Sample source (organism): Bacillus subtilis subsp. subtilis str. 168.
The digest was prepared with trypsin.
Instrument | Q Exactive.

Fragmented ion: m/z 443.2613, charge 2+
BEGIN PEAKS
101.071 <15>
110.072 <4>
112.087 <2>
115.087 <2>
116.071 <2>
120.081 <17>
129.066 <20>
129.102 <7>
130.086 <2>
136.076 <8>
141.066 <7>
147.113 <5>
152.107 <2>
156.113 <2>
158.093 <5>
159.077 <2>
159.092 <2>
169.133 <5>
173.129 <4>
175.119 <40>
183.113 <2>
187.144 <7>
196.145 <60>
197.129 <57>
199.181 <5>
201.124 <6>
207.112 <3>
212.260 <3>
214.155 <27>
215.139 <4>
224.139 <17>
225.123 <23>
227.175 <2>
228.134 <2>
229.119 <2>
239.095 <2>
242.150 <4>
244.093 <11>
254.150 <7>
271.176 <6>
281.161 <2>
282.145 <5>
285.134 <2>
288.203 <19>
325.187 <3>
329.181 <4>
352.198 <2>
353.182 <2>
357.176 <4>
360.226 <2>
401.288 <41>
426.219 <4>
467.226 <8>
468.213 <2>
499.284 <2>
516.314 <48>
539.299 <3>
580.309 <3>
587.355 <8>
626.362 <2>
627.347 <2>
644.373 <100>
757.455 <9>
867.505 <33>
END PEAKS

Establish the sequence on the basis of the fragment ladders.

In neutral form, the 2+ precursor at m/z 443.2613 has a mass of 884.508 Da.

The y series goes from the C-terminus, and its starting value is water plus a proton (19.018):
y1 175.119: +156.101 = R
y2 288.203: +113.084 = L/I
y3 401.288: +113.085 = L/I
y4 516.314: +115.026 = D
y5 587.355: +71.041 = A
y6 644.373: +57.018 = G
y7 757.455: +113.082 = L/I
Final y -> MH+: 128.06 = Q

The spectrum is assigned to QLGADILR, calculated mass 884.508 Da. The mass differences alone cannot distinguish L from I.

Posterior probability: 0.99
Explained peaks:
644.37: y6
516.31: y4
401.29: y3
175.12: y1
214.16: a2
225.12: b2-NH3
129.07: internal GA
288.20: y2
224.14: b2-H2O
101.07: a1
244.09: internal GAD
757.46: y7
587.36: y5
467.23: b5-H2O
201.12: internal DI-CO
271.18: a3
282.15: b3-NH3
158.09: y1-NH3
199.18: internal IL-CO
357.18: internal LGAD
242.15: b2
580.31: b6-H2O
281.16: b3-H2O
353.18: b4-NH3
227.18: internal IL
229.12: internal DI
352.20: b4-H2O
112.09: R-NH3 immonium
627.35: y6-NH3
468.21: b5-NH3
499.28: y4-NH3
626.36: y6-H2O